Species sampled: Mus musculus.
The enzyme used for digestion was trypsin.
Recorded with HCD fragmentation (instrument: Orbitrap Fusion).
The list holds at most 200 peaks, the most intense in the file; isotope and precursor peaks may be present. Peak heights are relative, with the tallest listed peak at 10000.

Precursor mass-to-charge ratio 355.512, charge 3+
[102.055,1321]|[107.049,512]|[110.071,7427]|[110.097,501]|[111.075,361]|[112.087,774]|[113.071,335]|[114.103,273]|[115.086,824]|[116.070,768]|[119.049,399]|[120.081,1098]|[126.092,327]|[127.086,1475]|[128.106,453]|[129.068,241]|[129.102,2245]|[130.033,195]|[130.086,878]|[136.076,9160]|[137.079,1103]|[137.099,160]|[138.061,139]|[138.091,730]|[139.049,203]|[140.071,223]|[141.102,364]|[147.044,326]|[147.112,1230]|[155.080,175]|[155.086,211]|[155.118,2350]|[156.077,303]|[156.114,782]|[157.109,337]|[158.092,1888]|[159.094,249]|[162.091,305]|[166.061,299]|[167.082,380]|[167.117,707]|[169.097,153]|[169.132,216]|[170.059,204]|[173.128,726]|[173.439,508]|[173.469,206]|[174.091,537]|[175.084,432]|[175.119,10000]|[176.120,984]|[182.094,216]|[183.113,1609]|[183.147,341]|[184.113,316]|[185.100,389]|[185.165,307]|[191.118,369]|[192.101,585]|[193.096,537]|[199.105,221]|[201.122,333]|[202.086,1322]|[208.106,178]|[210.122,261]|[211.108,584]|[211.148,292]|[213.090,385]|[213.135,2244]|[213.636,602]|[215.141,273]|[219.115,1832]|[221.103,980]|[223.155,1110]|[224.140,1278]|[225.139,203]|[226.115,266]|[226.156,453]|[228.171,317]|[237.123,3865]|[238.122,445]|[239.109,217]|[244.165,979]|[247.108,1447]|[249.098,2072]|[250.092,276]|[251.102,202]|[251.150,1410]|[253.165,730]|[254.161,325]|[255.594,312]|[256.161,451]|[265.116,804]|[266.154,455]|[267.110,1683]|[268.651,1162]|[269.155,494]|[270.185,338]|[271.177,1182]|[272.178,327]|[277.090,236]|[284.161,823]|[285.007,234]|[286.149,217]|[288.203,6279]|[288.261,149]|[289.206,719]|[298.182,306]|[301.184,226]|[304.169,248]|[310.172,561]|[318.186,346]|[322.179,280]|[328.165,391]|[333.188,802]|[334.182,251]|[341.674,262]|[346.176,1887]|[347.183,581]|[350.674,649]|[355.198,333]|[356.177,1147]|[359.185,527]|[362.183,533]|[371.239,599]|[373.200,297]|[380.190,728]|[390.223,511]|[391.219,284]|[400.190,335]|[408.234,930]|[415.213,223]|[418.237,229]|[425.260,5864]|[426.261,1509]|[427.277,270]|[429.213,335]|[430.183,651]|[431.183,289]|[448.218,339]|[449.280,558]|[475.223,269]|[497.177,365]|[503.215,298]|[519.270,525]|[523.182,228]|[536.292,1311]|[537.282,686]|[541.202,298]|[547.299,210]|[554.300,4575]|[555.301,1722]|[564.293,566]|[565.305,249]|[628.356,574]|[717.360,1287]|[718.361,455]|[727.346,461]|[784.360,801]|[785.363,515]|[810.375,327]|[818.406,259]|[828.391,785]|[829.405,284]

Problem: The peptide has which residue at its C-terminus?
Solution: Arginine (R).

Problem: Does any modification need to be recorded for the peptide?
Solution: Modified: yes (oxidation on M1).

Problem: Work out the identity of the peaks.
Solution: 175.119: y1; 288.203: y2; 425.260: y3; 213.135: y3 2+; 554.300: y4; 717.360: y5; 359.185: y5 2+; 818.406: y6; 247.108: b2; 157.109: y1-H2O; 158.092: y1-NH3; 271.177: y2-NH3; 408.234: y3-NH3; 536.292: y4-H2O; 537.282: y4-NH3; 268.651: y4-H2O 2+; 350.674: y5-NH3 2+; 183.113: b2-CH4SO; 284.161: b3-CH4SO; 219.115: a2; 173.128: internal VT-CO; 201.122: internal VT; 223.155: internal HL-CO; 237.123: internal TY-CO; 249.098: internal EH-H2O; 251.150: internal HL; 265.116: internal TY; 267.110: internal EH; 362.183: internal EHL-H2O; 380.190: internal EHL; 102.055: imm. E; 110.071: imm. H; 112.087: imm. R-NH3; 136.076: imm. Y; 111.075: imm. H iso1; 137.079: imm. Y iso1; 159.094: y1-NH3 iso1; 176.120: y1 iso1; 213.636: y3 2+ iso1; 269.155: y4-H2O 2+ iso1; 272.178: y2-NH3 iso1; 289.206: y2 iso1; 426.261: y3 iso1; 555.301: y4 iso1; 718.361: y5 iso1

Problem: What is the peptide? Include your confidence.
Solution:
- M(+15.99)VTYEHLR, probability 99%

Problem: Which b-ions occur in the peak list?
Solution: b2.

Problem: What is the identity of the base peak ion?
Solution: mz=175.119; ion=y1; description=the last residue (R), charge 1+